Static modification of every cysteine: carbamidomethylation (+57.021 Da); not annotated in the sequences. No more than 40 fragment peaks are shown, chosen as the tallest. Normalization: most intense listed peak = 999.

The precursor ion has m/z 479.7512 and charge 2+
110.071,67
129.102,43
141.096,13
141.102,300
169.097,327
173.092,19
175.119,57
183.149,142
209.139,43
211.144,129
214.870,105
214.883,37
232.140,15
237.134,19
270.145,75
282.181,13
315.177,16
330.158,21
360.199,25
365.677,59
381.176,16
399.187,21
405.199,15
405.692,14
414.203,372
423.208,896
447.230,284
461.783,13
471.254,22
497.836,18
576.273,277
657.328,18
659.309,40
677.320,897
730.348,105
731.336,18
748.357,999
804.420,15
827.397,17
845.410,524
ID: IPATESQGR, probability 99%
Modifications: none; Calculated mass: 957.4880 Da; Error: -0.1 ppm; Cleavages seen: 8 of 8; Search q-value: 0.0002; Protein match: Peptide chain release factor 1 (prfA, B9L5Z9); Measured neutral mass: 957.488 Da; Stretches of unproven order: none
Peak identities: 175.119 (y1), 232.140 (y2), 360.199 (y3), 447.230 (y4), 576.273 (y5), 677.320 (y6), 748.357 (y7), 845.410 (y8), 423.208 (y8++), 211.144 (b2), 282.181 (b3), 659.309 (y6-H2O), 330.158 (y6-H2O++), 730.348 (y7-H2O), 731.336 (y7-NH3), 365.677 (y7-H2O++), 827.397 (y8-H2O), 414.203 (y8-H2O++), 183.149 (a2), 141.102 (int. PA-CO), 169.097 (int. PA), 173.092 (int. AT), 270.145 (int. PAT), 399.187 (int. PATE)

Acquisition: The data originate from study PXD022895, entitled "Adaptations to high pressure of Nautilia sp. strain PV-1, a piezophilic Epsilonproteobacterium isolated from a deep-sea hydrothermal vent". Organism: Nautilia sp. PV-1. The proteins were cleaved with trypsin. Measured on Q Exactive HF.